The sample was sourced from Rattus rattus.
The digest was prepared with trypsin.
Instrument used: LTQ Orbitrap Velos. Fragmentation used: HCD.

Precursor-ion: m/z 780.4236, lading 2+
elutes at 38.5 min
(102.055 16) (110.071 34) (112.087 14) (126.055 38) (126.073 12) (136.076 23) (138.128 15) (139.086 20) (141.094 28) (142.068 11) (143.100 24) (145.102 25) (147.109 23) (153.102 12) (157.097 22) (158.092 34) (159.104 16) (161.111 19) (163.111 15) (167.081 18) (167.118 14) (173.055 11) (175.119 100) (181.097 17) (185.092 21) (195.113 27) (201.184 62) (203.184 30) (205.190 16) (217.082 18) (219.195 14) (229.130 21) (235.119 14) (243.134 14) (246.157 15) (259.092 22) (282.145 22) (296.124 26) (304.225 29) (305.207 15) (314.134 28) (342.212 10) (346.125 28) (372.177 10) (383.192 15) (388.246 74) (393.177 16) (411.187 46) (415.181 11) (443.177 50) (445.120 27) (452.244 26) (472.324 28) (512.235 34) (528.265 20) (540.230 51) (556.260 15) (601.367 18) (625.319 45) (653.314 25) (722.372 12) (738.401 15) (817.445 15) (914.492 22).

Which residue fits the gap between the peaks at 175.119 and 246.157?
The difference is 71.038, which corresponds to alanine (A), residue mass 71.037.

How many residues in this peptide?
Residue count: 11.

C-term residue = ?
R, that is, arginine.

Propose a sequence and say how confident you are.
(itraq8)-M(ox)PPPSEELLAR
Est. probability: 0.99
Lower-ranked matches: none

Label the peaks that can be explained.
175.12 is y1, 246.16 is y2, 472.32 is y4, 601.37 is y5, 817.45 is y7, 914.49 is y8, 452.24 is b1, 158.09 is y1-NH3, 229.13 is y2-NH3, 342.21 is y3-NH3, 102.06 is immonium E, 112.09 is immonium R-NH3, 305.21 is whole tag

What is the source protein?
Peptide chain release factor 1-like, mitochondrial (Mtrf1l, Q4V7E5, Rattus norvegicus), residues 21 to 31.

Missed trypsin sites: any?
No missed cleavages.

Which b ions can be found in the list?
b1.

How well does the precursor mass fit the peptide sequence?
Calculated m/z: 780.4239; error: -0.3 ppm.